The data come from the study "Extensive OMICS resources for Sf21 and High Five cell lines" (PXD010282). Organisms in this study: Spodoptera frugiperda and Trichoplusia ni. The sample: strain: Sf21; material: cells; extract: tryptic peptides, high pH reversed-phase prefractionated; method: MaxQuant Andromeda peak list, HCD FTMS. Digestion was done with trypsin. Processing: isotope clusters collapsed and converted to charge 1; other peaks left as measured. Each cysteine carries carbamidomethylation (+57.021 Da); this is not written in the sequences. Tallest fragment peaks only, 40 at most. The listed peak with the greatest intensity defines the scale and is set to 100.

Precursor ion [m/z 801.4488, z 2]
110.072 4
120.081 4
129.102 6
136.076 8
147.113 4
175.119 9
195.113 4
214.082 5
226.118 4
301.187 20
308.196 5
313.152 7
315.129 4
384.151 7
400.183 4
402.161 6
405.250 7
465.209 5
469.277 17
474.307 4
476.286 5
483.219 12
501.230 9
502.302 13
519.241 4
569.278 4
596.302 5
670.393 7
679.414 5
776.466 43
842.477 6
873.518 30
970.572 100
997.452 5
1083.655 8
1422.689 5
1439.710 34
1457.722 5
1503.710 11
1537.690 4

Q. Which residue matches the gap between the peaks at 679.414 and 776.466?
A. That is a gap of 97.052, so it matches proline (P) (residue mass 97.053).

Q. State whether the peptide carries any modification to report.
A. No, there is none to report.

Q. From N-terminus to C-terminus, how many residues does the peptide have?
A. The peptide is 17 residues long.

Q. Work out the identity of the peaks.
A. y_1 = 147.11, y_3 = 301.19, y_5 = 469.28, y_7 = 679.41, y_8 = 776.47, y_9 = 873.52, y_10 = 970.57, y_11 = 1083.66, b_6 = 519.24, y_1-H2O = 129.10, b_4-H2O = 315.13, b_5-H2O = 402.16, b_6-H2O = 501.23, PP internal = 195.11, APG internal = 226.12, LPP internal = 308.20, LPPP internal = 405.25, PPLPA internal = 476.29, PPPPL internal = 502.30

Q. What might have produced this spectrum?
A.
- TSSGSVLPPPPLPAPGK (very high)

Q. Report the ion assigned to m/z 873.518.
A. The peak at m/z 873.518 is assigned to y_9, which represents the last 9 residues (PPPLPAPGK), charge 1+.

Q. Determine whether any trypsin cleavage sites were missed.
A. None.

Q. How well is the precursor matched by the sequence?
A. Taking 801.4485 as the calculated m/z, the error equals +0.4 ppm.

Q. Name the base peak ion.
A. Peak at m/z 970.572, assigned y_10: the last 10 residues (PPPPLPAPGK), charge 1+.